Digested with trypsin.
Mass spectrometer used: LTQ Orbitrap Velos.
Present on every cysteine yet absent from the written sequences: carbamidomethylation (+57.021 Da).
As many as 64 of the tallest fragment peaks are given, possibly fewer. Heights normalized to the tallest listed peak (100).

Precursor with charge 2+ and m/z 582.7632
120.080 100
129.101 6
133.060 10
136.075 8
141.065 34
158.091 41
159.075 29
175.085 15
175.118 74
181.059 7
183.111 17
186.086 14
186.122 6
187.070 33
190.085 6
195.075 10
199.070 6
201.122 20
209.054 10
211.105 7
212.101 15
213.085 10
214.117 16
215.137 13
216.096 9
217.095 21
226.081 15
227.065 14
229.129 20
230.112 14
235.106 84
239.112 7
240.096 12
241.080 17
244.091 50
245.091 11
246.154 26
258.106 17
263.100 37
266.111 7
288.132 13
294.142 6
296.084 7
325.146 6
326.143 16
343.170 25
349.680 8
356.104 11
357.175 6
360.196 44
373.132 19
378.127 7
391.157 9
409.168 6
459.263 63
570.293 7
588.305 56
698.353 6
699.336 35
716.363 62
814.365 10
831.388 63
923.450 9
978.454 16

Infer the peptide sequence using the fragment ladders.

Precursor: m/z 582.7632; charge: 2+; neutral mass: 1163.512 Da.

y ions: C-terminus first, starting mass water plus a proton (19.018):
y1 175.118: +156.100 = R
y2 246.154: +71.036 = A
y3 360.196: +114.042 = N
y4 459.263: +99.067 = V
y5 588.305: +129.042 = E
y6 716.363: +128.058 = Q
y7 831.388: +115.025 = D
y8 978.454: +147.066 = F
Interval from the last y ion to the full peptide (MH+): 186.07 = a gap that fits W, or A + D, or E + G (order open)

That gives <186.07>FDQEVNAR; these steps do not settle the rest.

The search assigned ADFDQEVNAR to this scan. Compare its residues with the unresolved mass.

AD weighs 186.064, for the gap of 186.07.
Total: 1163.521 Da calculated, 1163.512 Da from the precursor.

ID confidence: confident
Fragment ions: imm F 120.08, y1-NH3 158.09, a2 159.08, y1 175.12, int NA 186.09, int VN-CO 186.12, b2 187.07, int VN 214.12, int DQ-CO 216.10, y2-NH3 229.13, int QE-CO 230.11, int DF-CO 235.11, int QE-H2O 240.10, int DQ 244.09, y2 246.15, int QE 258.11, int DF 263.10, y3-NH3 343.17, y6-H2O(2+) 349.68, int QEV 357.18, y3 360.20, int DQE 373.13, int DFD 378.13, int FDQ 391.16, y4 459.26, y5-H2O 570.29, y5 588.31, y6-H2O 698.35, y6-NH3 699.34, y6 716.36, y7-NH3 814.37, y7 831.39, y8 978.45